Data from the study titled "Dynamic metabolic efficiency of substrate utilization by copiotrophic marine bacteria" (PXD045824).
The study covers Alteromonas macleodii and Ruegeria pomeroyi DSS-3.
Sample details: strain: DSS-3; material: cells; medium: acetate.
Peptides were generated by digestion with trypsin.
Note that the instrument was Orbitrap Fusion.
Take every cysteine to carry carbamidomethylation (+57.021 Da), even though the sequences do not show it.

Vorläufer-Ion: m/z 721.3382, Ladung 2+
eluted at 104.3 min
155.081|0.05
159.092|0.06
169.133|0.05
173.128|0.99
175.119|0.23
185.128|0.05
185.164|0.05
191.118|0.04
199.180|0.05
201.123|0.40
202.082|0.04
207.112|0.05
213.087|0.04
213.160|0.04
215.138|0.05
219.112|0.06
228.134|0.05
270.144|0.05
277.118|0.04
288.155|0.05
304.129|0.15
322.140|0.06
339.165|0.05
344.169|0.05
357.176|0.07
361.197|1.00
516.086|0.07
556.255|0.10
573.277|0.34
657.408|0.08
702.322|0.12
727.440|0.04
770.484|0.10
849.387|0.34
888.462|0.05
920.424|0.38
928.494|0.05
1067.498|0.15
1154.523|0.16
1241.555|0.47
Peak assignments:
  159.092 immonium W
  173.128 a2
  175.119 y1
  191.118 internal-FA-28
  201.123 b2
  213.087 internal-PD
  219.112 internal-FA
  270.144 b3-18
  277.118 internal-FE
  288.155 b3
  304.129 internal-SSF-18
  322.140 internal-SSF
  344.169 y2-17
  357.176 b4-18
  361.197 y2
  556.255 y4-17
  573.277 y4
  702.322 y5
  849.387 y6
  920.424 y7
  1067.498 y8
  1154.523 y9
  1241.555 y10
Leading candidate: TVSSFAFEPDWR, very high
PTMs: none; Bond coverage: 9 of 11; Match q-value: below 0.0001; Protein: Glutathione S-transferase family protein (SPO2059, Q5LRR6); Location: 245-256; Precursor neutral mass: 1440.662 Da; Residues whose order the peaks leave open: T1-V2, P9-D10